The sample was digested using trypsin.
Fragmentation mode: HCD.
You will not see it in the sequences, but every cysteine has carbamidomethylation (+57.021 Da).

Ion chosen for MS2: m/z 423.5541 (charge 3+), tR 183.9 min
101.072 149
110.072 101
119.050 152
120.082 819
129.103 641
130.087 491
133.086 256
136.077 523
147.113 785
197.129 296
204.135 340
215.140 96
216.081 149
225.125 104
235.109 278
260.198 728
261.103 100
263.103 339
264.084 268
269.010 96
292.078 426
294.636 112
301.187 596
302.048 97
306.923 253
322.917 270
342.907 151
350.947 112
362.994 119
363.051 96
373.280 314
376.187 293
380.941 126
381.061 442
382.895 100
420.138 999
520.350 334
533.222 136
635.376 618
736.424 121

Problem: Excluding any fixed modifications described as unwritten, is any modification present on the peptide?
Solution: No modifications to list.

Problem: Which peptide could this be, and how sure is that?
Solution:
1) CMQLTDFILK (99%)

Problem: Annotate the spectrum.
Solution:
imm Q 101.072
imm F 120.082
y1-H2O+ 129.103
y1-NH3+ 130.087
y1+ 147.113
int(LT-H2O) 197.129
int(LT) 215.140
int(DF-CO) 235.109
y2+ 260.198
int(DF) 263.103
a2+ 264.084
b2+ 292.078
y3+ 373.280
int(DFI) 376.187
b3+ 420.138
y4+ 520.350
b4+ 533.222
y5+ 635.376
y6+ 736.424